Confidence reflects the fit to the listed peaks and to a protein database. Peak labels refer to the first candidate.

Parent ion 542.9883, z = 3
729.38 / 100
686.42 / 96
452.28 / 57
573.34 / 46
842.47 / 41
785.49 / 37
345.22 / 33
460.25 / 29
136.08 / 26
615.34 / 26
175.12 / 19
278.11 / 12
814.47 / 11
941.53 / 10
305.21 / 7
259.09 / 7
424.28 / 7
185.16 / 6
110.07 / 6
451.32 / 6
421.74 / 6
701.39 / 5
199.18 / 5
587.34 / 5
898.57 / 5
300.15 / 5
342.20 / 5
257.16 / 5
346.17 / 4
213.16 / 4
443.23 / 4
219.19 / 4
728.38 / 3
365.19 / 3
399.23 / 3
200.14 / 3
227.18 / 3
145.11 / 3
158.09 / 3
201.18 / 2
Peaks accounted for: 175.12 y1 +R; 345.22 y3 +AV; 460.25 y4 +D; 573.34 y5 +L; 686.42 y6 +L; 785.49 y7 +V; 898.57 y8 +L; 452.28 b1 +(itraq8)-F; 615.34 b2 +Y; 729.38 b3 +N; 842.47 b4 +L; 941.53 b5 +V; 158.09 y1-NH3; 257.16 y2-NH3; 443.23 y4-NH3; 424.28 a1; 587.34 a2; 701.39 a3; 814.47 a4; 185.16 int(LV-CO); 199.18 int(LL-CO); 213.16 int(LV); 227.18 int(LL); 278.11 int(YN); 300.15 int(LDA); 342.20 int(LLD); 399.23 int(LDAV); 136.08 Y immonium
Call: (itraq8)-FYNLVLLDAVR
Confidence in the match: 99%
Not ruled out: none in contention
Chemical formula: C70[13C]7H123N18[15N]O19
Monoisotopic mass: 1625.9448 Da
Matched intensity: 92%
Backbone bonds with an ion: 9 of 10
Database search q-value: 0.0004
Source protein: Bystin (PHATRDRAFT_13820, B7G2B7)
Protein positions: 110-120

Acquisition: The origin of the sample is Phaeodactylum tricornutum. The sample: material: cells. Digestion: trypsin. Instrument used: LTQ Orbitrap Velos.